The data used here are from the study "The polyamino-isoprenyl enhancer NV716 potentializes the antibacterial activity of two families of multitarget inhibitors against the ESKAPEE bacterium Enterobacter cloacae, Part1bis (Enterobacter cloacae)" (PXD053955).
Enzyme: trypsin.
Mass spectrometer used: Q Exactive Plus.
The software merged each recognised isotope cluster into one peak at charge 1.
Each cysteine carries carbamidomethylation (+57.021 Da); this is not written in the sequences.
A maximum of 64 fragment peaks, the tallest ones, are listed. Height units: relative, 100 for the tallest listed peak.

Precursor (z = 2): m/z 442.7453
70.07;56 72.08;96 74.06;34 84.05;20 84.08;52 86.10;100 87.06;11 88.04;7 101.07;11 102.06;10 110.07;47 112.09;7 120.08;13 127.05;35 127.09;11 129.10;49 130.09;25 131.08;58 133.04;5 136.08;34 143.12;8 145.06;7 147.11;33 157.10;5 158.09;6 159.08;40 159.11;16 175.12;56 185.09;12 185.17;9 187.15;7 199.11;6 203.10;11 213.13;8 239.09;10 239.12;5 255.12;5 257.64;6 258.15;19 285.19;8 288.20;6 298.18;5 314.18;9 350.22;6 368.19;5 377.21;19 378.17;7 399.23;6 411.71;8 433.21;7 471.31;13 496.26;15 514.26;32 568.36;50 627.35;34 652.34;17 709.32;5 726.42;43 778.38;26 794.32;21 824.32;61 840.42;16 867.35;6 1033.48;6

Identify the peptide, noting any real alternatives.
SAVIHTEK
Confidence in the match: secure, 99%

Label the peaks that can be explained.
  147.11 y1
  377.21 y3
  514.26 y4
  257.64 y4^2+
  627.35 y5
  314.18 y5^2+
  726.42 y6
  399.23 y7^2+
  159.08 b2
  258.15 b3
  129.10 y1-H2O
  130.09 y1-NH3
  496.26 y4-H2O
  131.08 a2
  239.12 internal HT
  350.22 internal VIH
  72.08 Imm-V
  74.06 Imm-T
  84.05 Imm-E-H2O
  84.08 Imm-K-NH3
  86.10 Imm-L/I
  102.06 Imm-E
  110.07 Imm-H

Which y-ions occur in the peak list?
y1, y3, y4, y5, y6 and y7.

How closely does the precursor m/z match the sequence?
Error -0.3 ppm vs. calculated m/z 442.7454.

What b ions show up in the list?
b2 and b3.

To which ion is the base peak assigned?
That peak, m/z 86.10, is Imm-L/I: the immonium ion of leucine or isoleucine.